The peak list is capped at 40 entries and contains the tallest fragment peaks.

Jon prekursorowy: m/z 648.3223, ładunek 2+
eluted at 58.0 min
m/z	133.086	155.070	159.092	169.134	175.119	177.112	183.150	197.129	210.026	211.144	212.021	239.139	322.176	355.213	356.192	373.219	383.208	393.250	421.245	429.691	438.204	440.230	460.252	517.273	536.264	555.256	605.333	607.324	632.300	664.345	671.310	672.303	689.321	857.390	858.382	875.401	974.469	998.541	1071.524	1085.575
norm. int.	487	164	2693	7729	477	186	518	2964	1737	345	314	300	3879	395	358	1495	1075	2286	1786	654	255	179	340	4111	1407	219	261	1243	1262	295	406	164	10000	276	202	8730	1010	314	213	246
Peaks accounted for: y1 +R at 175.119; y3 +PT at 373.219; y4 +S at 460.252; y5 +G at 517.273; y6 +D at 632.300; y7 +G at 689.321; y8 +W at 875.401; y8++ at 438.204; y9 +V at 974.469; y10 +P at 1071.524; y10++ at 536.264; b3 +(pyro)-QLP at 322.176; b4 +V at 421.245; b5 +W at 607.324; b6 +G at 664.345; y3-H2O at 355.213; y3-NH3 at 356.192; y7-H2O at 671.310; y8-H2O at 857.390; y8-NH3 at 858.382; y8-NH3++ at 429.691; a2 at 197.129; a4 at 393.250; internal LP-CO at 183.150; internal LP at 211.144; internal PVW at 383.208; internal PVWG at 440.230; internal PVWGD at 555.256; immonium W at 159.092
Candidate peptides:
#1 (pyro)-QLPVWGDGSPTR, 99%
Mods: cyclisation to pyroglutamate on the N-terminus
Chemical formula: C58H86N16O18
Theoretical neutral mass: 1294.6306 Da
Precursor mass error: -0.4 ppm
Share of listed intensity explained: 80%
Bond coverage: 9 of 11
From protein: GDP-L-fucose synthase (fcl, P72585)
Residues: 201-212
Measured neutral mass: 1294.630 Da

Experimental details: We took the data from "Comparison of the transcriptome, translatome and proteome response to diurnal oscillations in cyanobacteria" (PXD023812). Sample source (organism): Synechocystis sp. PCC 6803 substr. GT-I. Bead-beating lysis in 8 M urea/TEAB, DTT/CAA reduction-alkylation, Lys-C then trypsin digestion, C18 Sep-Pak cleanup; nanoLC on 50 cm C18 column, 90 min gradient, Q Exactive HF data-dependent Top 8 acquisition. Conditions of this sample: strain: PCC 6803 substrain GT-I; material: cells; medium: BG-11; setting: turbidostat photobioreactor, artificial day-night light regime, 7% CO2. Proteins were digested with trypsin. Fragment spectra were generated by HCD and measured on Q Exactive HF.